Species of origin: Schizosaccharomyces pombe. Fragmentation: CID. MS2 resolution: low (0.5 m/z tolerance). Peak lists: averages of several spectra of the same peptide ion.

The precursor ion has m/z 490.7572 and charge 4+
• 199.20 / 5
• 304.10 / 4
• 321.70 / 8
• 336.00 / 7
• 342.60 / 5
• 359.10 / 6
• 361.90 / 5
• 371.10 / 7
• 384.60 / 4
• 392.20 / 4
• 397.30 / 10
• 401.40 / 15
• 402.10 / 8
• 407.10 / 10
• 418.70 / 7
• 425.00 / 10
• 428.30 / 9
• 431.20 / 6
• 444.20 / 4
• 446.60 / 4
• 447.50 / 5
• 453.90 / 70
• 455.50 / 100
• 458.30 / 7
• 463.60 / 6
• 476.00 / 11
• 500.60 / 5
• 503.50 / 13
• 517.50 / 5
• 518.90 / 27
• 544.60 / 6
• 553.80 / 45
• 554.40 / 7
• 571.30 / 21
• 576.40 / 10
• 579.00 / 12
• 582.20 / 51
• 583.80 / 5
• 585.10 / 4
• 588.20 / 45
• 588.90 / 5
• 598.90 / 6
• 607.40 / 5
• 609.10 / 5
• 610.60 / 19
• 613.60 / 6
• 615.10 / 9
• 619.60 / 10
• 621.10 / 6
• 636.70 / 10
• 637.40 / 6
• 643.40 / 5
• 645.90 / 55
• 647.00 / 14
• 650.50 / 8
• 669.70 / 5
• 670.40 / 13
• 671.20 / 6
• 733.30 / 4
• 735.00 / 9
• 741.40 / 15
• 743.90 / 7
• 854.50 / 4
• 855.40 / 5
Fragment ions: y5 = 607.40; y7++ = 397.30; y8++ = 453.90; y9++ = 503.50; y10++ = 553.80; y11++ = 610.60; y12++ = 645.90; y14++ = 743.90; y16+++ = 588.20; b2 = 199.20; b3 = 359.10; b5 = 571.30; b6 = 670.40; b7 = 741.40; b8 = 854.50; y14-H2O++ = 735.00; b10-H2O++ = 518.90
Candidate sequences:
  VVC[Carbamidomethyl]DPVALTVLADASHHR (very strong)
Chemical formula: C84H138N26O26S | Monoisotopic mass: 1958.9996 Da | Backbone bonds with an ion: 11 of 17 | Protein match: Coenzyme Q-binding protein coq10, mitochondrial (coq10, Q9USM9) | Organism: Schizosaccharomyces pombe | Order taken from the database: A12-D13, A14-R18